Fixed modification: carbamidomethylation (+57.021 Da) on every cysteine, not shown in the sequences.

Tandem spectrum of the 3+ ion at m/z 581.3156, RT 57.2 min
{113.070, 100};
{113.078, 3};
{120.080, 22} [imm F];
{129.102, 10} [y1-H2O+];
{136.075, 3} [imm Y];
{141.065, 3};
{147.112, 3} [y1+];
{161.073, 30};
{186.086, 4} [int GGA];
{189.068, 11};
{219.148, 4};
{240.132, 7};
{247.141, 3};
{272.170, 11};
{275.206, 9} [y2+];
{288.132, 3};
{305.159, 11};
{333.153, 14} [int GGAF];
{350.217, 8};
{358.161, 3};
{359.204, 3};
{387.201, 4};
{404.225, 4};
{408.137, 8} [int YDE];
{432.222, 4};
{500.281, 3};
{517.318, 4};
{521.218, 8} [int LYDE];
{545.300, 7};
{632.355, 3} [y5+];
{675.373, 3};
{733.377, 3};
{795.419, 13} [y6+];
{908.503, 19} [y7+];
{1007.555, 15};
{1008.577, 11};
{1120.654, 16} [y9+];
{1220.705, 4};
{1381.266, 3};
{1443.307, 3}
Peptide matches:
  (+43.01)-M(+15.99)GGAFVLVLYDEIKK - 65%
  (+43.01)-M(+15.99)GGAFVLVLYDELKK - 25%
Leucine and isoleucine cannot be told apart here.
Measured neutral mass: 1740.925 Da

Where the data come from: Source organism: Homo sapiens. The fragments were produced by HCD.